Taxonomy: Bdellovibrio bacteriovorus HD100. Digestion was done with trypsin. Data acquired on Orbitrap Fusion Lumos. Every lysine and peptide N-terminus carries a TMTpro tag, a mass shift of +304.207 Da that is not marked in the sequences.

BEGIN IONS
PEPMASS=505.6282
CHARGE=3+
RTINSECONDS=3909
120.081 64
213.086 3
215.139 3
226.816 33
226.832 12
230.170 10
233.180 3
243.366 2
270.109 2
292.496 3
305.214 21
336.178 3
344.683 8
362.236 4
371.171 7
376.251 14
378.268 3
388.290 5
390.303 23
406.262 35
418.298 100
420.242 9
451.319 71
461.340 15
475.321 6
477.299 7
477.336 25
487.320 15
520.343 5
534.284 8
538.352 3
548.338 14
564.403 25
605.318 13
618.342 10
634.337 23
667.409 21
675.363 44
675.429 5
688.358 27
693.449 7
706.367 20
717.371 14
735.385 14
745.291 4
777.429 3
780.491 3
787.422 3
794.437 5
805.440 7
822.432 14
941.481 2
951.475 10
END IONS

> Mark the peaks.
Imm-F 120.08, PDG internal 270.11, intact tag 305.21, a(1) 378.27, b(1) 406.26, y(1) 451.32, a(2) 475.32, y(2) 564.40, b(3) 618.34, b(4) 675.36, y(3)-H2O 675.43, y(3) 693.45, a(5) 794.44, b(5) 822.43, b(6) 951.48

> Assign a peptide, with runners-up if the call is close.
TPDGFEIK [0.99]

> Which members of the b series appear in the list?
b1, b3, b4, b5 and b6.

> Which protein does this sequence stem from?
Anthranilate synthase component II (Bd0234, Q6MR65), residues 19 to 26.

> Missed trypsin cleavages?
None.

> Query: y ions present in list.
y1, y2 and y3.